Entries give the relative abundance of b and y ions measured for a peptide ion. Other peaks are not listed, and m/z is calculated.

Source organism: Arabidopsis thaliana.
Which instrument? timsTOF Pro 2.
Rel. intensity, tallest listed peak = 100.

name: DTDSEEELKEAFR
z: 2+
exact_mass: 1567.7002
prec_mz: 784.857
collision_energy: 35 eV
mzs: [332.109, 393.224, 419.141, 522.267, 548.183, 650.362, 677.226, 763.446, 892.489, 919.353, 1021.531, 1150.574]
intensities: [76, 100, 48, 99, 78, 77, 86, 62, 53, 76, 60, 26]
ion: ["b3", "y3", "b4", "y4", "b5", "y5", "b6", "y6", "y7", "b8", "y8", "y9"]

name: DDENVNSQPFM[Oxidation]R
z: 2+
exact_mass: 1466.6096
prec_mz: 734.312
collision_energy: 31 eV
mzs: [469.223, 566.276, 573.215, 694.334, 781.366, 895.409, 994.477, 1108.520, 1146.470]
intensities: [89, 100, 83, 23, 43, 54, 30, 48, 67]
ion: ["y3", "y4", "b5", "y5", "y6", "y7", "y8", "y9", "b10"]

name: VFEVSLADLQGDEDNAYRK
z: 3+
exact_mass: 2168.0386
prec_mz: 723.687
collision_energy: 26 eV
mzs: [247.144, 376.187, 475.255, 562.287, 804.387, 847.903, 861.435, 897.437, 961.958, 1067.475, 1195.534]
intensities: [51, 71, 77, 25, 49, 54, 63, 41, 100, 30, 5]
ion: ["b2", "b3", "b4", "b5", "y14++", "y15++", "b8", "y16++", "y17++", "y9", "y10"]

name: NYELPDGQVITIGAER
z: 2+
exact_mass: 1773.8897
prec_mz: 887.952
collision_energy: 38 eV
mzs: [278.114, 407.156, 432.220, 520.240, 545.304, 646.352, 759.436, 917.400, 986.563, 1016.468, 1043.584, 1129.552, 1158.611, 1255.664, 1368.748, 1400.706, 1497.791]
intensities: [100, 93, 74, 94, 58, 98, 74, 90, 57, 52, 21, 41, 69, 80, 53, 34, 83]
ion: ["b2", "b3", "y4", "b4", "y5", "y6", "y7", "b8", "y9", "b9", "y10", "b10", "y11", "y12", "y13", "b13", "y14"]

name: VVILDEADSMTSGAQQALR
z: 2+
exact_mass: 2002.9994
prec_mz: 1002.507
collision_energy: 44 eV
mzs: [312.228, 359.240, 487.299, 540.339, 615.357, 669.382, 740.419, 743.416, 830.448, 855.446, 931.496, 942.478, 1062.536, 1149.568, 1264.595, 1335.632, 1692.786]
intensities: [49, 69, 40, 100, 49, 49, 47, 50, 82, 54, 84, 25, 12, 66, 59, 45, 37]
ion: ["b3", "y3", "y4", "b5", "y5", "b6", "b7", "y7", "y8", "b8", "y9", "b9", "y10", "y11", "y12", "y13", "y16"]

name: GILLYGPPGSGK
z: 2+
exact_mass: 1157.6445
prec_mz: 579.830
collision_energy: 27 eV
mzs: [284.197, 397.281, 542.293, 599.315, 762.378, 875.462, 988.546]
intensities: [28, 36, 47, 100, 43, 18, 35]
ion: ["b3", "b4", "y6", "y7", "y8", "y9", "y10"]

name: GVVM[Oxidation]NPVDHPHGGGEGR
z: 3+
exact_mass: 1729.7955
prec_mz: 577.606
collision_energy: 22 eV
mzs: [256.166, 532.247, 607.787, 664.808, 738.326, 766.359, 787.860, 1117.513]
intensities: [57, 63, 23, 100, 62, 46, 61, 15]
ion: ["b3", "y6", "y12++", "y13++", "y14++", "y8", "y15++", "y11"]